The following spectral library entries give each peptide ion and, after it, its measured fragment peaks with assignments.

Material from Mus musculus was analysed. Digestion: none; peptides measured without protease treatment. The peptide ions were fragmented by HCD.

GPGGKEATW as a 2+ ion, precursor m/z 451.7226
110.072 30
115.087 12
116.071 17
120.081 16
127.087 60 a2
129.103 54
130.050 25
132.102 9
136.062 6
136.076 20
145.061 22
146.060 7
147.077 7
147.113 6
148.061 7
155.082 37 b2
156.077 11
159.077 6
159.092 32 immonium W
161.092 7
162.022 12
173.093 8
177.033 11
179.049 25
184.074 15
184.170 8
185.056 8
185.092 11
187.072 7
187.108 7
188.071 100
189.087 7
193.139 7
198.124 7
201.087 7
201.124 10
203.103 11
205.098 43 y1
212.103 7 b3
217.082 6
219.134 7
226.119 19
227.103 7
228.135 7
229.119 7
233.060 9
234.178 10
269.161 11
306.145 12 y2
308.092 12
332.113 6
340.198 7 int. PGGK
397.220 7 b5
423.212 16 y8²⁺
442.718 6 parent-H2O²⁺
443.225 7
526.263 8 b6
544.274 9
597.300 8 b7
677.326 8
680.337 10 b8-H2O
698.348 22 b8
730.353 7 y7-H2O
748.364 23 y7
Assignment confidence: 0.99

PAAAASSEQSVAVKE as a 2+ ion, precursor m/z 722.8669
102.055 16 immonium E
109.065 9
110.072 17
115.076 20
116.071 21
120.081 18
127.076 8
129.102 68
130.050 8 y1-H2O
136.076 24
139.112 16
141.102 23 a2
142.026 9
145.061 10
147.077 14
148.061 16 y1
155.082 17
156.138 23
159.077 7
169.086 15
169.097 40 b2
173.092 8
184.074 11
185.081 8
185.092 8
185.117 7
187.108 9
199.097 10
201.124 9
203.103 11
204.087 8
213.087 8
213.123 25
217.082 12
217.155 100
227.103 8
229.118 12
240.134 46 b3
259.093 11
259.176 8
276.156 27 y2
285.135 9
290.150 16
308.091 9
310.176 35
311.171 31 b4
318.145 41
321.185 9
382.208 14 b5
389.219 15
413.193 8
417.213 29
446.261 11 y4
492.246 89
530.225 13
548.236 7
549.314 15
629.293 9
643.797 7
976.495 7 y9
1063.528 25 y10
1134.565 15 y11
1205.601 14 y12
1276.640 20 y13
Assignment confidence: 0.90

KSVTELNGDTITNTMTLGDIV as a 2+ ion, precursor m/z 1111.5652
104.108 5
120.081 12
123.117 5
126.022 9
129.103 22
130.050 8
136.076 6
145.061 10
162.022 17
165.128 8
177.033 8
179.049 58
183.150 5
184.074 50
184.170 8
187.145 10
201.124 8
211.144 5
215.140 9
216.099 10
231.171 6 y2
233.060 15
233.154 5
244.109 12
273.186 7
274.104 7
277.119 12
286.140 20
299.136 7
301.115 5
306.076 5
308.092 100
325.122 17
327.174 55
371.230 10
387.188 15
391.178 5
399.225 5 b4-NH3
460.380 5
471.283 10
472.176 5
474.228 17
474.359 9
496.273 6
500.272 6
516.303 5 y5
545.295 6 b5
651.373 5
658.379 12 b6
728.869 10 b14-H2O²⁺
737.875 14 b14²⁺
772.422 5 b7
835.906 5
836.403 7
844.913 9 b16-H2O²⁺
853.915 5 b16²⁺
944.470 7 b9
962.791 9
963.124 11
1045.518 7 b10
1158.603 18 b11
1218.639 5
1259.653 6 b12
1605.788 5 b15
Assignment confidence: 0.99

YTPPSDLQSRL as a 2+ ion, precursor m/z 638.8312
110.072 1
116.071 1
120.081 3
126.055 2
129.103 5
130.050 4
132.012 2
132.102 1 y1
133.061 2
136.062 1
136.076 7 immonium Y
145.061 6
151.112 2
156.077 1
157.098 1
162.022 5
171.113 1
177.033 5
179.049 18
181.045 1
184.074 9
184.170 5
185.093 3
189.033 1
192.102 7
193.123 1
195.113 1
199.072 1
201.124 1
230.114 1
231.044 3
233.060 5
237.124 9 a2
238.192 2
245.060 1
255.171 1
256.202 2
265.119 4 b2
270.197 3
274.104 1
278.187 3
288.208 3
296.198 100
306.076 2
308.092 18
314.142 1
349.122 1
359.136 3
367.133 1
397.173 2 int. PPSD
441.228 2
450.234 9
458.249 15 y8²⁺
497.771 1 y9-H2O²⁺
503.294 2 y4
506.776 93 y9²⁺
538.230 1
538.267 2
616.379 4 y5
621.084 2
731.406 2 y6
818.438 5 y7
915.491 14 y8
1012.544 10 y9
Assignment confidence: 0.99

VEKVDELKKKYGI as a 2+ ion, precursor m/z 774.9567
102.055 7 immonium E
110.072 7
116.071 7
120.081 9
129.103 100
132.102 6 y1
136.062 6
136.076 15 immonium Y
156.077 8
169.086 6
169.134 10
197.129 15
201.123 28 a2
213.123 6
217.082 9
221.092 7 int. YG
227.103 5
229.118 24 b2
231.098 10
239.128 5
240.134 13 int. EK-H2O
245.186 5
257.197 6 int. KK
258.145 6 int. EK
263.070 16
284.161 9
328.150 5
348.176 6
352.187 10 y3
357.213 14 b3
376.154 10
385.208 5
413.203 8
427.219 6
438.271 6 b4-H2O
443.225 9
456.282 20 b4
480.282 15 y4
516.972 35
517.306 25
517.641 12
544.298 48
553.340 15
566.840 6
571.309 12 b5
577.652 5
599.364 13 b10²⁺
608.377 15 y5
660.898 48 y11²⁺
671.891 8 b11-H2O²⁺
680.896 27 b11²⁺
709.406 10 b12²⁺
718.412 19
725.420 14 y12²⁺
736.472 10 y6
765.948 14 parent-H2O²⁺
813.435 6 b7
849.556 8 y7
941.530 8 b8
978.599 9 y8
1069.625 8 b9
1093.626 20 y9
1192.695 13 y10
1197.721 8 b10
Assignment confidence: 0.99